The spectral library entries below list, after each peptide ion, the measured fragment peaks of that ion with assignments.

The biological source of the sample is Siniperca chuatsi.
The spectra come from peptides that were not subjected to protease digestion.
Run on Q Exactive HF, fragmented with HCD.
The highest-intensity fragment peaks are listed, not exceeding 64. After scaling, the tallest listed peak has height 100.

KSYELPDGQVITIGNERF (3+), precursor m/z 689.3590
622.295[100] [y5]
215.139[94]
129.102[88]
836.427[83] [y7]
120.081[48] [imm F]
421.281[46]
1018.486[46] [b9]
662.428[44]
621.324[43] [b5]
949.510[43] [y8]
735.377[42] [y6]
187.072[32]
417.125[31]
187.144[28]
136.076[24] [imm Y]
200.103[22]
903.568[22]
211.144[22]
1117.548[21] [b10]
769.489[21]
308.197[21]
398.167[18] [internal-PDGQ]
159.077[18]
346.088[17]
213.087[17]
302.098[16]
502.215[16]
912.483[16]
201.124[15]
110.072[15]
102.055[14] [imm E]
1118.512[13]
393.286[13]
904.583[13]
183.150[12]
565.270[12] [y4]
141.066[12]
497.235[12] [internal-PDGQV]
226.155[12]
183.077[11]
559.364[11]
197.130[11]
104.053[11]
770.002[11]
287.135[11]
885.555[10]
229.119[10]
513.331[10]
380.151[10]
653.418[9]
344.146[9]
333.178[9]
231.062[9]
101.071[9] [imm Q]
890.426[9] [b8]
1323.829[9]
185.165[9]
603.314[8] [b5-18]
962.016[8]
508.245[8] [b4]
322.188[8] [y2]
605.879[8]
186.088[8]
475.227[8]
Assignment confidence: very high, 99%

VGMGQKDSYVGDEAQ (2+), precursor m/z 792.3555
147.076[100] [y1]
218.114[55] [y2]
129.102[43] [a2]
130.050[41] [y1-17]
298.140[34]
169.097[34]
226.155[33]
392.237[32]
391.234[32]
201.087[30] [y2-17]
966.428[17] [b9]
141.102[16]
227.103[15]
373.133[15] [internal-GDEA]
173.056[15] [internal-GD]
102.055[14] [imm E]
1065.504[14] [b10]
104.053[14] [imm M]
302.099[14] [internal-GDE]
966.024[14]
240.134[12]
619.280[12] [b12^2]
626.279[10]
369.178[9]
1050.064[9]
272.124[8] [internal-VGD]
245.077[8] [internal-DE]
794.363[8]
136.076[8] [imm Y]
1237.553[8] [b12]
326.171[8]
329.145[7] [y3-18]
473.217[6] [b5]
199.108[6]
593.292[6]
469.723[6]
948.423[6] [b9-18]
618.269[6] [y6]
401.166[5] [internal-VGDE]
484.207[5]
101.071[5] [imm Q]
803.365[5] [b8]
157.097[5] [b2]
183.077[5]
716.339[5] [b7]
395.193[5]
397.212[5]
270.145[5]
316.113[5] [internal-DEA]
1049.560[5]
294.181[5]
601.316[5] [b6]
627.308[5]
778.371[4]
880.961[4]
355.119[4]
1366.581[4] [b13]
327.130[4]
950.423[4]
116.071[4]
456.192[4] [b5-17]
965.506[4]
555.239[4]
440.219[4]
Assignment confidence: very high, 99%

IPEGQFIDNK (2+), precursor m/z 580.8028
524.259[100] [y9^2]
129.102[89] [y1-18]
261.156[71] [y2]
821.414[43] [y7]
227.102[42] [internal-PE]
199.108[42] [internal-PE-28]
950.458[33] [y8]
376.183[31] [y3]
1047.511[25] [y9]
787.361[25]
183.149[20] [a2]
226.118[19]
412.183[19] [internal-PEGQ]
147.113[18] [y1]
636.335[17] [y5]
211.144[16] [b2]
244.128[15] [y2-17]
559.250[14] [internal-PEGQF]
672.332[13] [b6]
120.081[13] [imm F]
489.268[12] [y4]
102.055[12] [imm E]
284.124[11] [internal-PEG]
136.076[9]
644.342[9] [a6]
130.087[9] [y1-17]
297.120[9] [internal-EGQ-18]
333.155[8] [internal-GQF]
323.135[8]
515.255[8] [y9-18^2]
215.139[7]
515.746[7] [y9-17^2]
900.444[7] [b8]
110.072[7]
301.150[7]
209.092[6] [internal-PE-18]
186.088[6] [internal-GQ]
932.443[6] [y8-18]
341.145[6]
359.157[5] [y3-17]
804.393[5] [y7-17]
243.147[5] [y2-18]
655.308[5] [b6-17]
201.123[5]
531.256[5]
462.201[5] [internal-EGQF]
542.222[5]
901.431[5]
116.071[4]
187.144[4]
444.188[4]
340.186[4] [b3]
902.396[4]
315.129[4] [internal-EGQ]
384.188[4]
101.071[4] [imm Q]
764.391[4] [y6]
143.118[4]
106.050[4]
446.236[4] [internal-GQFI]
202.064[4]
240.135[3]
130.050[3]
126.055[3]
Assignment confidence: very high, 99%